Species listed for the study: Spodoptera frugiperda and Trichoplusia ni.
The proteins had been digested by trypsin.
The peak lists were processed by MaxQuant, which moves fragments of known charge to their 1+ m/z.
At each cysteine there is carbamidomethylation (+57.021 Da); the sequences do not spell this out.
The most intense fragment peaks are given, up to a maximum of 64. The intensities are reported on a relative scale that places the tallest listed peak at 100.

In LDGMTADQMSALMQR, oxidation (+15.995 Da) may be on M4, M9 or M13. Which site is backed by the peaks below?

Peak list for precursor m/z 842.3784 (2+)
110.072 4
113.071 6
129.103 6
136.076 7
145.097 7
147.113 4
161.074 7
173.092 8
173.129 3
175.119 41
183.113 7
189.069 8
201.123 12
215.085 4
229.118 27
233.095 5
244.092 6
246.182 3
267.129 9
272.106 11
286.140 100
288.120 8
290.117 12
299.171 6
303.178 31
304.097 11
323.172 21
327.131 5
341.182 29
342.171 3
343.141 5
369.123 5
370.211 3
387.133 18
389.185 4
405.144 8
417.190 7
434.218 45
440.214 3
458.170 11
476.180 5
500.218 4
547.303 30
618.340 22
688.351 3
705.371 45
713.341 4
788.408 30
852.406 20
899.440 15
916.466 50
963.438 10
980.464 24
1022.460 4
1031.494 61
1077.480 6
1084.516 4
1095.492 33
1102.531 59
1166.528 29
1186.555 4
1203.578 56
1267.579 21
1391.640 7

M9, not M13, is consistent with y3 at 434.218, y4 at 547.303 and y6 at 705.371. Take y8 at 980.464, y9 at 1095.492 and y10 at 1166.528: this evidence fits M9 and not M4. The modification sits at M9, so the peptide is LDGMTADQM[Oxidation]SALMQR.

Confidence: 0.99
Peak identities: 145.10 int TA-CO, 161.07 int GM-CO, 173.09 int TA, 175.12 y1, 189.07 int GM, 201.12 a2, 215.09 int MT-H2O, 229.12 b2, 233.10 int MT, 244.09 int DQ, 272.11 int GMT-H2O, 286.14 b3, 288.12 int TAD, 290.12 int GMT, 303.18 y2, 304.10 int DGM, 405.14 int DGMT, 417.19 y3-NH3, 434.22 y3, 500.22 b5-H2O, 547.30 y4, 618.34 y5, 688.35 y6-NH3, 705.37 y6, 788.41 y7-CH4SO, 852.41 y7, 916.47 y8-CH4SO, 963.44 y8-NH3, 980.46 y8, 1031.49 y9-CH4SO, 1077.48 y9-H2O, 1095.49 y9, 1102.53 y10-CH4SO, 1166.53 y10, 1203.58 y11-CH4SO, 1267.58 y11, 1391.64 y13-CH4SO